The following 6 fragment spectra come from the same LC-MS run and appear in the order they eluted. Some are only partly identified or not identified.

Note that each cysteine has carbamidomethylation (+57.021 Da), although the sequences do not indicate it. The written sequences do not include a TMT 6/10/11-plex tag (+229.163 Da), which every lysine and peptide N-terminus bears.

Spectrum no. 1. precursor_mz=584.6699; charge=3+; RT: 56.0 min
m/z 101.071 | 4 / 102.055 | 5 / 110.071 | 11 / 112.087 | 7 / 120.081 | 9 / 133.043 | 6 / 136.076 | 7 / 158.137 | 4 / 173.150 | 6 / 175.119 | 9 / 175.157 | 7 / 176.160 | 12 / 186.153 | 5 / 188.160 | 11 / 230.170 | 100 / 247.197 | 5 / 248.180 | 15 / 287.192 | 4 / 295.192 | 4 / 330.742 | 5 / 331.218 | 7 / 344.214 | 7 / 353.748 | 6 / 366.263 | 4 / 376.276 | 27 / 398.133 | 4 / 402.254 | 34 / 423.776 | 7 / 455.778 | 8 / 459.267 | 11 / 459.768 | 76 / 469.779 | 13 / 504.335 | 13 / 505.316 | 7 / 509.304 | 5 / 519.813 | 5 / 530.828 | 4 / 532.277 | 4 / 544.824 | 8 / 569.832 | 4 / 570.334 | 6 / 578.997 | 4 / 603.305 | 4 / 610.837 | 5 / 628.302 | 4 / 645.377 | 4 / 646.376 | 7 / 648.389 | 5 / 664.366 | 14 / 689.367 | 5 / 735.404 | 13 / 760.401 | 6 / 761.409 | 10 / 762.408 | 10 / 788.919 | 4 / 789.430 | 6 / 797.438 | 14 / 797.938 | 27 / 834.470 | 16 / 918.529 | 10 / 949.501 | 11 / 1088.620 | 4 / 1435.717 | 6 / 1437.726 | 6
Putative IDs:
1. TKN[+0.9840]DVACQK (prob. 0.99)
Peak annotations: 101.07 imm(Q) | 133.04 imm(C(cam)) | 230.17 tag ion | 331.22 b1 | 376.28 y1 | 402.25 b3++ | 459.77 b4++ | 504.34 y2 | 509.30 b5++ | 544.82 b6++ | 579.00 precursor-NH3+++ | 664.37 y3 | 735.40 y4 | 834.47 y5 | 918.53 b4 | 949.50 y6

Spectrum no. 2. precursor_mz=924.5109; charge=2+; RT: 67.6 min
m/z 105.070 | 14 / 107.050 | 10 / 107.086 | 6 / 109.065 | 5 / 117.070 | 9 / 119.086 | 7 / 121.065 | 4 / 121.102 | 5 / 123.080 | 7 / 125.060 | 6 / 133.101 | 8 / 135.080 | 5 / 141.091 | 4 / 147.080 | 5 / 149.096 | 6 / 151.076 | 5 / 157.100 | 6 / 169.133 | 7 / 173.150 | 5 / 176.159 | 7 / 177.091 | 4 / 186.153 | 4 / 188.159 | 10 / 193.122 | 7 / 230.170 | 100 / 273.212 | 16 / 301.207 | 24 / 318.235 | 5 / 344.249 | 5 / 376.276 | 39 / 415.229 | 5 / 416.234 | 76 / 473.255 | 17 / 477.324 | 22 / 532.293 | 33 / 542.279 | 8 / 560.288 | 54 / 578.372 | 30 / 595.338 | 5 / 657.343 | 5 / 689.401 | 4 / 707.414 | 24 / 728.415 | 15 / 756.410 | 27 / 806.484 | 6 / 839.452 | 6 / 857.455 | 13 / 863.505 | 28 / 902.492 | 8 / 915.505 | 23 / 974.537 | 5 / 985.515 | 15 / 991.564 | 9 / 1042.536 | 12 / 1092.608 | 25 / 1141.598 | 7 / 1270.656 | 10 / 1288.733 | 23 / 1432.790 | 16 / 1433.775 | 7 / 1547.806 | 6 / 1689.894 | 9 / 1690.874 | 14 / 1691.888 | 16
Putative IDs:
1. ADGSPVTQGVETTK (prob. 0.99)
Peak annotations: 230.17 tag ion | 273.21 a1 | 301.21 b1 | 376.28 y1 | 416.23 b2 | 473.26 b3 | 477.32 y2 | 532.29 a4 | 542.28 b4-H2O | 560.29 b4 | 578.37 y3 | 657.34 b5 | 689.40 y4-H2O | 707.41 y4 | 728.42 a6 | 756.41 b6 | 806.48 y5 | 839.45 b7-H2O | 857.46 b7 | 863.51 y6 | 915.51 precursor-H2O++ | 974.54 y7-NH3 | 985.52 b8 | 991.56 y7 | 1042.54 b9 | 1092.61 y8 | 1141.60 b10 | 1270.66 b11 | 1288.73 y10 | 1432.79 y12 | 1547.81 y13

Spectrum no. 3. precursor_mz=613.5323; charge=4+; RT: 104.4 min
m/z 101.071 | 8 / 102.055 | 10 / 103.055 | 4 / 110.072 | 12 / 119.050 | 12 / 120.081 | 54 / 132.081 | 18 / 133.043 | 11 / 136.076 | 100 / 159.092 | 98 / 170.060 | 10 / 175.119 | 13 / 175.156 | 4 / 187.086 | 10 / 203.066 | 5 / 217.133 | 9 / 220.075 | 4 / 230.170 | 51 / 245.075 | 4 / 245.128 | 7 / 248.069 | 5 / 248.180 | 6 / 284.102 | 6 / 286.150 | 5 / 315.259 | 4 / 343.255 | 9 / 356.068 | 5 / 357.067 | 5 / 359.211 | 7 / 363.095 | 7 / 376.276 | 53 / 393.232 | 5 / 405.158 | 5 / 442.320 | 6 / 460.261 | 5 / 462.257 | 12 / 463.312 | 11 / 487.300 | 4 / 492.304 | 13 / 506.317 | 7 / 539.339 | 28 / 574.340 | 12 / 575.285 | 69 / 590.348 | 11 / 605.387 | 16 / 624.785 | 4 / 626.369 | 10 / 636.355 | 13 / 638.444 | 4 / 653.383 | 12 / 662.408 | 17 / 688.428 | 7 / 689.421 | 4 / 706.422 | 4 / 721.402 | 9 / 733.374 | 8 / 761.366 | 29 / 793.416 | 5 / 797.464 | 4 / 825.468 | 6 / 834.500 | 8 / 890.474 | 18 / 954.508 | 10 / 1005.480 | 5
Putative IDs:
1. ETDWPFCSDEDWNYK picked at isotope +1 (prob. 0.99)
Peak annotations: 102.06 imm(E) | 120.08 imm(F) | 133.04 imm(C(cam)) | 136.08 imm(Y) | 159.09 imm(W) | 203.07 int(SD) | 217.13 int(PF-CO) | 220.08 int(CS-CO) | 230.17 tag ion | 245.08 int(DE) | 245.13 int(PF) | 248.07 int(CS) | 359.21 b1 | 363.10 int(CSD) | 376.28 y1 | 405.16 int(PFC) | 460.26 b2 | 539.34 y2 | 575.29 b3 | 636.36 y3-NH3 | 653.38 y3 | 733.37 a4 | 761.37 b4 | 1005.48 b6

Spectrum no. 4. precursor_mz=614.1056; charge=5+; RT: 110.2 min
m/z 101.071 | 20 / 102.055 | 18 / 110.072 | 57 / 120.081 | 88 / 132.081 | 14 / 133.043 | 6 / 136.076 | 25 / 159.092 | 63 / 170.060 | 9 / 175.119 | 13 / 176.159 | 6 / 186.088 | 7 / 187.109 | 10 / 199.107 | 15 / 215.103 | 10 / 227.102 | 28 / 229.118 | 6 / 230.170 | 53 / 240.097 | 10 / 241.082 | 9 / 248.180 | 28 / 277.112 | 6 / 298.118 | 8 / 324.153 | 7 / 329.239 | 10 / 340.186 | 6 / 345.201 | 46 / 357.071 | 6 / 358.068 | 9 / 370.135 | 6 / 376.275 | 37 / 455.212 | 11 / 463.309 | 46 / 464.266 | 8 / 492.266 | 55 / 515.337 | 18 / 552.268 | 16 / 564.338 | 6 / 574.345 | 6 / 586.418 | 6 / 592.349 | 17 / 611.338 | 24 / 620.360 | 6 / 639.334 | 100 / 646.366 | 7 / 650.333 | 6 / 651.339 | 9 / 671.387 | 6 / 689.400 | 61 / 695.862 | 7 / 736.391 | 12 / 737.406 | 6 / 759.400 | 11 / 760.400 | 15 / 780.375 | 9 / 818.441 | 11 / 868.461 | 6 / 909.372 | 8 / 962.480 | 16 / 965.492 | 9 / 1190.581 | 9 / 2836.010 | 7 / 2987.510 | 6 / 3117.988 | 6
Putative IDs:
1. DFFPPEIDVEWQSNGQQEPESK picked at isotope +2 (prob. 0.50)
2. DFFPPEIDVEWQSN[+0.9840]GQQEPESK picked at isotope +1 (prob. 0.40)
The extra dalton could be deamidation or an isotope peak.
Peak annotations for the leading candidate: 101.07 imm(Q) | 102.06 imm(E) | 120.08 imm(F) | 159.09 imm(W) | 186.09 int(GQ) | 187.11 int(DV-CO) | 199.11 int(PE-CO) | 215.10 int(DV) | 227.10 int(PE) | 229.12 int(ID) | 230.17 tag ion | 324.15 int(PPE) | 340.19 int(PEI) | 345.20 b1 | 376.28 y1 | 455.21 int(PEID) | 463.31 y2 | 464.27 a2 | 492.27 b2 | 552.27 int(PPEID) | 574.35 y3-H2O | 592.35 y3 | 611.34 a3 | 639.33 b3 | 671.39 y4-H2O | 689.40 y4 | 736.39 b4 | 818.44 y5 | 962.48 b6 | 1190.58 b8

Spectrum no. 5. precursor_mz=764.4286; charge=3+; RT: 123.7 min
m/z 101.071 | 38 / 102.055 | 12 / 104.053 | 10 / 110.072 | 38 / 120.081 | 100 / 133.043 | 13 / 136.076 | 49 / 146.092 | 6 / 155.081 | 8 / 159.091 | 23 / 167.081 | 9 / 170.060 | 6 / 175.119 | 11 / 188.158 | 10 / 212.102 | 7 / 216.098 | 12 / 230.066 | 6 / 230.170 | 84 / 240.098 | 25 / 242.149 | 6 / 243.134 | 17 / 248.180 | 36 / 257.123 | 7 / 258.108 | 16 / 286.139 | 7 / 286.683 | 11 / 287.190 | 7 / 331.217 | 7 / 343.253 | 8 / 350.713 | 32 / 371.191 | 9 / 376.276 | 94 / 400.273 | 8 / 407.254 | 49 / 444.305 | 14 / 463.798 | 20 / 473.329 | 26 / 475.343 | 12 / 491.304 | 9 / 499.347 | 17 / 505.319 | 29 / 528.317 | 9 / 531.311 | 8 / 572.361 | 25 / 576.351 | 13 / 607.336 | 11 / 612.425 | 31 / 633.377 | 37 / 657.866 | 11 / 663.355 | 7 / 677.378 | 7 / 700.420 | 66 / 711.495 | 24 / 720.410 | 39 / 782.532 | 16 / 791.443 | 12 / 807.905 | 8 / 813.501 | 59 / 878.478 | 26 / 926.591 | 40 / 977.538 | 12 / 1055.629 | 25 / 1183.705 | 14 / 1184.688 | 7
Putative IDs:
1. TIQQLLEQMVSASGAEK (prob. 0.99)
Peak annotations: 101.07 imm(Q) | 102.06 imm(E) | 104.05 imm(M) | 216.10 int(ASG) | 230.17 tag ion | 240.10 int(GAE-H2O) | 258.11 int(GAE) | 331.22 b1 | 371.19 int(LEQ) | 376.28 y1 | 444.31 b2 | 505.32 y2 | 572.36 b3 | 576.35 y3 | 633.38 y4 | 700.42 b4 | 720.41 y5 | 791.44 y6 | 813.50 b5 | 878.48 y7 | 926.59 b6 | 977.54 y8 | 1055.63 b7 | 1183.71 b8

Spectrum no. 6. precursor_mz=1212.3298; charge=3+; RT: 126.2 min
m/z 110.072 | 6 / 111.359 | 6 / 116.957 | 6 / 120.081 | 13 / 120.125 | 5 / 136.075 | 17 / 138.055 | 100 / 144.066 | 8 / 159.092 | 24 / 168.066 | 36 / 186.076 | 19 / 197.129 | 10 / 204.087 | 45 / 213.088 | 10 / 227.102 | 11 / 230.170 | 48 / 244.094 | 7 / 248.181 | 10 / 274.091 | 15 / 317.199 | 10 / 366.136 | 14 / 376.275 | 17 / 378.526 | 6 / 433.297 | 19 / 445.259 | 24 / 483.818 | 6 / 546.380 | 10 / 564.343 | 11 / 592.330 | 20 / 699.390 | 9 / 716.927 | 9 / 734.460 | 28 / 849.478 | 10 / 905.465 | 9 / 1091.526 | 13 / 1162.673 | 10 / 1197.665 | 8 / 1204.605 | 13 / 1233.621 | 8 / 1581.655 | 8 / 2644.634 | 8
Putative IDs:
1. SQFPESWLWTIEILNEPEKN[+0.9840]GISTK (prob. 0.90)
Peak annotations: 120.08 imm(F) | 159.09 imm(W) | 230.17 tag ion | 317.20 b1 | 376.28 y1 | 445.26 b2 | 564.34 a3 | 592.33 b3 | 699.39 int(PEKN[+0.9840]) | 716.93 y9++ | 734.46 y5 | 849.48 y6 | 905.47 b6 | 1091.53 b7 | 1204.61 b8

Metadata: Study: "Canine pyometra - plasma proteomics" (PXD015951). Derived from Canis lupus familiaris. Plasma proteome profiles of dogs with pyometra, a uterine inflammatory disease from secondary bacterial infection, were compared with clinically healthy dogs. Six healthy and six affected bitches were analysed with TMT sixplex labelling, with a pooled internal standard in each set. Sample conditions: material: blood plasma. Protein cleavage by trypsin. Instrument used: Q Exactive Plus.